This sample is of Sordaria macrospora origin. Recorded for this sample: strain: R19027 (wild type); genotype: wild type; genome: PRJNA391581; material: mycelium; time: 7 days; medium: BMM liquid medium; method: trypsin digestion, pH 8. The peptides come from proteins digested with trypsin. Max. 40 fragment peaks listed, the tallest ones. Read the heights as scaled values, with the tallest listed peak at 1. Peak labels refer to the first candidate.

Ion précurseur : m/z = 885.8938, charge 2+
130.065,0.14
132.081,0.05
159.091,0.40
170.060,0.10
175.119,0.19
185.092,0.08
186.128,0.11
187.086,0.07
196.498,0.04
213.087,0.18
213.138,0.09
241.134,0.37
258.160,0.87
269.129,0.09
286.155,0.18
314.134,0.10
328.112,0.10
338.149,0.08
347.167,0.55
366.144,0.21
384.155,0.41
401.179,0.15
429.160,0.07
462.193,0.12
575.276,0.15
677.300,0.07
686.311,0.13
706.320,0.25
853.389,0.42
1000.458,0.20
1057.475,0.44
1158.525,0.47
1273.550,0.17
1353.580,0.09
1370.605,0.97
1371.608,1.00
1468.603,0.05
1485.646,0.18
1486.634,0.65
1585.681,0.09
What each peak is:
175.119  y1 +R
347.167  y3 +GD
462.193  y4 +D
575.276  y5 +L
706.320  y6 +M
853.389  y7 +F
1000.458  y8 +F
1057.475  y9 +G
1158.525  y10 +T
1273.550  y11 +D
1370.605  y12 +P
1485.646  y13 +D
286.155  b2 +WV
401.179  b3 +D
1353.580  y12-NH3
677.300  y12-NH3(2+)
1468.603  y13-NH3
258.160  a2
185.092  internal DP-CO
213.087  internal DP
314.134  internal PDT
328.112  internal DPD
429.160  internal DPDT
159.091  imm. W
1371.608  y12 isotope
First choice: WVDPDTGFFMLDGDR [0.99]
Modified residues: none
Chemical formula: C80H111N19O25S
Theoretical neutral mass: 1769.7719 Da
Precursor mass error: +0.6 ppm
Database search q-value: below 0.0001
Protein's organism: Sordaria macrospora
Precursor neutral mass: 1769.773 Da
Termini: one end was not made by the enzyme